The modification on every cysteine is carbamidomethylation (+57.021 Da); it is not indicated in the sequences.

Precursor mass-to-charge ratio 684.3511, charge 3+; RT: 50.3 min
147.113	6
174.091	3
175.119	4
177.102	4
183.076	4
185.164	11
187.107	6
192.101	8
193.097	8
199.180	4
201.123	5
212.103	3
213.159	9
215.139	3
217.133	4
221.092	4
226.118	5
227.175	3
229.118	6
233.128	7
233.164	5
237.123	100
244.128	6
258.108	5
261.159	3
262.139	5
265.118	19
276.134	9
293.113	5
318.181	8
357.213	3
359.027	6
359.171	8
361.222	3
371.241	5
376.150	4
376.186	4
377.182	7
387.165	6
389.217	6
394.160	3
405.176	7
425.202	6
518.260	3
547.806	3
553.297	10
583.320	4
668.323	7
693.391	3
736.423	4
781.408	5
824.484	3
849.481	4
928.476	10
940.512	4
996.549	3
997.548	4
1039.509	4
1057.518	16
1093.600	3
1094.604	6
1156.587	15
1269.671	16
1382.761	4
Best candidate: TYEAGFILVEFLDKYDK
Confidence: 99%
Competing matches: n/a
Theoretical neutral mass: 2050.0299 Da | Mass error: +0.8 ppm | Explained intensity: 70% | Bond coverage: 13 of 16 | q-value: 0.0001 | Organism: Acetivibrio thermocellus
Peak labels:
147.113	6 (y1)
174.091	3 (n/a)
175.119	4 (n/a)
177.102	4 (n/a)
183.076	4 (n/a)
185.164	11 (int LV-CO)
187.107	6 (n/a)
192.101	8 (n/a)
193.097	8 (n/a)
199.180	4 (int IL-CO)
201.123	5 (int VE-CO)
212.103	3 (n/a)
213.159	9 (int LV)
215.139	3 (n/a)
217.133	4 (n/a)
221.092	4 (n/a)
226.118	5 (n/a)
227.175	3 (int IL)
229.118	6 (int VE)
233.128	7 (n/a)
233.164	5 (int FI-CO)
237.123	100 (a2)
244.128	6 (y2-H2O)
258.108	5 (int EAG)
261.159	3 (int FI)
262.139	5 (y2)
265.118	19 (b2)
276.134	9 (int AGF)
293.113	5 (int YE)
318.181	8 (int GFI)
357.213	3 (int LDK)
359.027	6 (n/a)
359.171	8 (n/a)
361.222	3 (n/a)
371.241	5 (n/a)
376.150	4 (b3-H2O)
376.186	4 (int VEF)
377.182	7 (n/a)
387.165	6 (n/a)
389.217	6 (int AGFI)
394.160	3 (b3)
405.176	7 (int EAGF)
425.202	6 (y3)
518.260	3 (n/a)
547.806	3 (n/a)
553.297	10 (y4)
583.320	4 (n/a)
668.323	7 (y5)
693.391	3 (n/a)
736.423	4 (n/a)
781.408	5 (y6)
824.484	3 (n/a)
849.481	4 (n/a)
928.476	10 (y7)
940.512	4 (n/a)
996.549	3 (n/a)
997.548	4 (n/a)
1039.509	4 (y8-H2O)
1057.518	16 (y8)
1093.600	3 (n/a)
1094.604	6 (n/a)
1156.587	15 (y9)
1269.671	16 (y10)
1382.761	4 (y11)

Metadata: Sample details: organism: SEM1b microbial consortium (Ruminiclostridium thermocellum, Coprothermobacter proteolyticus, Methanothermobacter thermautotrophicus and others); material: cells from culture; medium: spruce cellulose medium; time: 18 h. Digestion of the proteins employed trypsin. MS/MS on Q Exactive, fragmentation by HCD.